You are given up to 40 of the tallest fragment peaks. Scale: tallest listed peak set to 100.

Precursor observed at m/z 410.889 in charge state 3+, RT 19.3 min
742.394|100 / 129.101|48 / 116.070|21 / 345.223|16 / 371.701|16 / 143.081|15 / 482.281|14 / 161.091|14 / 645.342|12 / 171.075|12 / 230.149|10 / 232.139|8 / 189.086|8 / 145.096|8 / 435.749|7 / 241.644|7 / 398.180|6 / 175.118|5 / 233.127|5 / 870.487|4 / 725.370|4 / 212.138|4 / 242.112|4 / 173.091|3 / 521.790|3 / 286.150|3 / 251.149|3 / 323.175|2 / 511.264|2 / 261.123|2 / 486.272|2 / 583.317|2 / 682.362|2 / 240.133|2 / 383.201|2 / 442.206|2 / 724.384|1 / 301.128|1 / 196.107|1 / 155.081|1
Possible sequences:
1) STATKPYHIGR (0.99)
Chemical formula: C54H87N17O16
Share of listed intensity explained: 74%
Bond coverage: 9 of 10
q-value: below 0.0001
Taxon: Flavobacterium johnsoniae
Measured neutral mass: 1229.645 Da
Order not shown by the fragments: S1-T2
Peaks accounted for:
742.394|100 y6 / 129.101|48 ? / 116.070|21 ? / 345.223|16 y3 / 371.701|16 y6^2 / 143.081|15 ? / 482.281|14 y4 / 161.091|14 a2 / 645.342|12 y5 / 171.075|12 b2-H2O / 230.149|10 internal TK / 232.139|8 y2 / 189.086|8 b2 / 145.096|8 internal TA-CO / 435.749|7 y7^2 / 241.644|7 y4^2 / 398.180|6 internal PYH / 175.118|5 y1 / 233.127|5 internal PY-CO / 870.487|4 y7 / 725.370|4 y6-NH3 / 212.138|4 internal TK-H2O / 242.112|4 b3-H2O / 173.091|3 internal TA / 521.790|3 y9^2 / 286.150|3 ? / 251.149|3 internal HI / 323.175|2 y5^2 / 511.264|2 internal PYHI / 261.123|2 internal PY / 486.272|2 y8^2 / 583.317|2 ? / 682.362|2 ? / 240.133|2 ? / 383.201|2 ? / 442.206|2 ? / 724.384|1 ? / 301.128|1 internal YH / 196.107|1 ? / 155.081|1 internal TA-H2O

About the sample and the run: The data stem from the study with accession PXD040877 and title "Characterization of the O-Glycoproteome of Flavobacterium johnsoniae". This one is from Flavobacterium johnsoniae UW101. The sample: strain: UW101; material: soluble fraction; extract: SDS-PAGE gel bands, trypsin digest. Protease: trypsin. What were the spectra measured on? Orbitrap Fusion Lumos.